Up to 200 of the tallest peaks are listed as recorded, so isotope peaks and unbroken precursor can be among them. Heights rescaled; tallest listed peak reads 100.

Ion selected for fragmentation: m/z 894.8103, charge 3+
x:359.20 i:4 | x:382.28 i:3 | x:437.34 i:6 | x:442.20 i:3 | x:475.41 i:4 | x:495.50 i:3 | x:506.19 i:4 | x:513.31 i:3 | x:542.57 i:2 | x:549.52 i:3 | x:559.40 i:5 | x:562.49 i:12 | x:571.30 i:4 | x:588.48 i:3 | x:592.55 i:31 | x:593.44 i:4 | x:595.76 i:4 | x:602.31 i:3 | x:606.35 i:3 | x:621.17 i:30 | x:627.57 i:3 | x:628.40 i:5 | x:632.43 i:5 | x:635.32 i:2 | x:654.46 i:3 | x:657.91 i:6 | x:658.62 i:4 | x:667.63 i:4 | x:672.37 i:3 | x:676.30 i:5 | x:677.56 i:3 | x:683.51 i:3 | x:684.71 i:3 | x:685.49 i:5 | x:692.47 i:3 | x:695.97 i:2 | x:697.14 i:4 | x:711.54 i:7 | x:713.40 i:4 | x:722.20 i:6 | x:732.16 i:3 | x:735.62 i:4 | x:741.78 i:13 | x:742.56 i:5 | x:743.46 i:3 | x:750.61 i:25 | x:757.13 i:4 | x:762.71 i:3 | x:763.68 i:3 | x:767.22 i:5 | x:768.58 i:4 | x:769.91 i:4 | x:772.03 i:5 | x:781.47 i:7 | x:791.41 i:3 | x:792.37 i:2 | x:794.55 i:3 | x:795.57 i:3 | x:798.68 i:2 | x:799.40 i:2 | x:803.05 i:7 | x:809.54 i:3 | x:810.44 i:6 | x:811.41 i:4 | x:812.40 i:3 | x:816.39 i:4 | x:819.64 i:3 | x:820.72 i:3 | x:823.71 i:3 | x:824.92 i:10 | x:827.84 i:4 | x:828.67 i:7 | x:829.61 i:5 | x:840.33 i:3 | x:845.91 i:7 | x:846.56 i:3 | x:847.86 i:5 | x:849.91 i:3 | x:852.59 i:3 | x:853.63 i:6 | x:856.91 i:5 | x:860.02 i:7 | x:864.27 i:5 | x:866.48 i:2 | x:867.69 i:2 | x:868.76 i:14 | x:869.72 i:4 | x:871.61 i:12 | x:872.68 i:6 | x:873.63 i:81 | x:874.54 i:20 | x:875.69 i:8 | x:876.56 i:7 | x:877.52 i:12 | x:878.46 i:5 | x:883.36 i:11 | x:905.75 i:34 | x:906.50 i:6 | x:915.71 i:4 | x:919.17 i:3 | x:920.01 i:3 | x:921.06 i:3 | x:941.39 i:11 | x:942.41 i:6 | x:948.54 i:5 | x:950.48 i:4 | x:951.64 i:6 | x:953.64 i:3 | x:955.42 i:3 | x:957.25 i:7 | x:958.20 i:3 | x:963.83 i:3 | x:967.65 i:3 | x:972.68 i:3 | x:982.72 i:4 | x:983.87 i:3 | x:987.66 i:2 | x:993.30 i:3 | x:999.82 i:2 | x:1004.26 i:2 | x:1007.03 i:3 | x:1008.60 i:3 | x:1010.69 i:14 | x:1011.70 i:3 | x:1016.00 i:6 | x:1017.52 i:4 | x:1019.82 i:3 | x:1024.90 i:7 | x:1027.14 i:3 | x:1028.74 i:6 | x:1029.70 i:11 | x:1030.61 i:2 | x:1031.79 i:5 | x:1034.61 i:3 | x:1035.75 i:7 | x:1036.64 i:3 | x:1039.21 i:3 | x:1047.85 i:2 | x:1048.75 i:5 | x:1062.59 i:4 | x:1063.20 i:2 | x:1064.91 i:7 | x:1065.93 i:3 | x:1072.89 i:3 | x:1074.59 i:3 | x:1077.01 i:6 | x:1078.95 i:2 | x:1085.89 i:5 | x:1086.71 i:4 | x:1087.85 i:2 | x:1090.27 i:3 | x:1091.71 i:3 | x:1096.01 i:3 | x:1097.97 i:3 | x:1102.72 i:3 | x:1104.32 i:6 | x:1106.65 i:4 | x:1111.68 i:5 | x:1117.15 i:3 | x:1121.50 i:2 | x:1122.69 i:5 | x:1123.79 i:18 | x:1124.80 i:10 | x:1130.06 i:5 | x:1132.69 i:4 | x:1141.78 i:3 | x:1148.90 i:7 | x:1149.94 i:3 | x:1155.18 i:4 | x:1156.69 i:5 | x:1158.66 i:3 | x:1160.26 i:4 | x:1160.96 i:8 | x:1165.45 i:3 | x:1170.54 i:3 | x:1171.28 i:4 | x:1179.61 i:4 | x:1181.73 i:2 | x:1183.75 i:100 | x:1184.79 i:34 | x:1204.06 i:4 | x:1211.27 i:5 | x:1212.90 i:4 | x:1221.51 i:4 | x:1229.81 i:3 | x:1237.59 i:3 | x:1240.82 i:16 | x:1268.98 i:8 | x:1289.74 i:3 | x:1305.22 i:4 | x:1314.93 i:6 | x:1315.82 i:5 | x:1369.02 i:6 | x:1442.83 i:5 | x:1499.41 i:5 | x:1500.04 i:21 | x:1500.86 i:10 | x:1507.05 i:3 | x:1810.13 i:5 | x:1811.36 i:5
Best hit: (+26)-ALNGMDSLLSIVQMPGGVPVATTSIGK [30%]; else none of these [70%]
Precursor neutral mass: 2681.409 Da
Peak assignments: 677.56 (y7), 873.63 (y9), 972.68 (y10), 1029.70 (y11), 592.55 (y13^2), 1442.83 (y15), 871.61 (y18^2), 382.28 (b4), 513.31 (b5), 628.40 (b6), 1141.78 (b11), 1240.82 (b12), 621.17 (b12^2), 1500.04 (b14), 750.61 (b14^2), 905.75 (b18^2), 1010.69 (b10-H2O), 1123.79 (b11-H2O), 741.78 (b14-H2O^2), 1183.75 (y13 or b24^2), 874.54 (y9 M+1), 1030.61 (y11 M+1), 1124.80 (b11-H2O M+1), 1500.86 (b14 M+1)

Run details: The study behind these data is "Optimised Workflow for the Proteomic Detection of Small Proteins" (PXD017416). Organism of origin: Bacillus subtilis subsp. subtilis str. 168. Sample details: strain: 168 trp+; material: cells (intracellular proteins); extract: Lys-C digest; method: LTQ Orbitrap Elite, CID. Fragmentation used: CID. Low-resolution MS/MS; allow 0.5 m/z on fragment masses.